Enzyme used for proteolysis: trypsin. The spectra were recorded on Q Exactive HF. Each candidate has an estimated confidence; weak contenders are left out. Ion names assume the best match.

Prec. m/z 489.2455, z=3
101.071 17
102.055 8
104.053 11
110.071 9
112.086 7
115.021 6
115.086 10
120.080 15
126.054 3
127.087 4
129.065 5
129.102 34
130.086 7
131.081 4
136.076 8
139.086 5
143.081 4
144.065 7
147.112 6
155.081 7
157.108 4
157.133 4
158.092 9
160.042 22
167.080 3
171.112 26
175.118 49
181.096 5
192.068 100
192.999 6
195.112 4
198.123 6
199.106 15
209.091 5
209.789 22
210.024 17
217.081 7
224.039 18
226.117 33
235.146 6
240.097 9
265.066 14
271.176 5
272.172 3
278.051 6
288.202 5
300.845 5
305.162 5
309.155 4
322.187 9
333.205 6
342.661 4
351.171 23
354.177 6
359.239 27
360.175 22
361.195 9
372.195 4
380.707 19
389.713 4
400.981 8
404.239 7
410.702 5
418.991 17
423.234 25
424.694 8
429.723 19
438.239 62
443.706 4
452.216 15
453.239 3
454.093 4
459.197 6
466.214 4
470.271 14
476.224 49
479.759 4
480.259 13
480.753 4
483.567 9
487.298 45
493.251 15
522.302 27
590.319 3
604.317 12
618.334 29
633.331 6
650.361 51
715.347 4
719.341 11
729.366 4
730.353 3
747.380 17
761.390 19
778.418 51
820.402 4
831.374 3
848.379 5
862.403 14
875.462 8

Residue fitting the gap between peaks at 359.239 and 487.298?
Difference 128.059, in line with glutamine (Q) (residue mass 128.059).

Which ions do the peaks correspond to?
175.12: y1, 288.20: y2, 359.24: y3, 487.30: y4, 618.33: y5, 747.38: y6, 862.40: y7, 361.20: b3, 476.22: b4, 604.32: b5, 719.34: b6, 360.18: b6^2, 848.38: b7, 424.69: b7^2, 157.11: y1-H2O, 158.09: y1-NH3, 271.18: y2-NH3, 470.27: y4-NH3, 729.37: y6-H2O, 730.35: y6-NH3, 459.20: b4-NH3, 351.17: b6-H2O^2, 333.21: a3, 483.57: precursor-NH3^3, 101.07: Imm-Q, 102.06: Imm-E, 104.05: Imm-M, 112.09: Imm-R-NH3, 120.08: Imm-F

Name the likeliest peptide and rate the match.
RGFDKDEMQAIR, very strong
Probably mixed in: TPQQVTFR (2+, m/z 488.76): 199.11: b2, 322.19: y2, 423.23: y3, 522.30: y4, 650.36: y5, 778.42: y6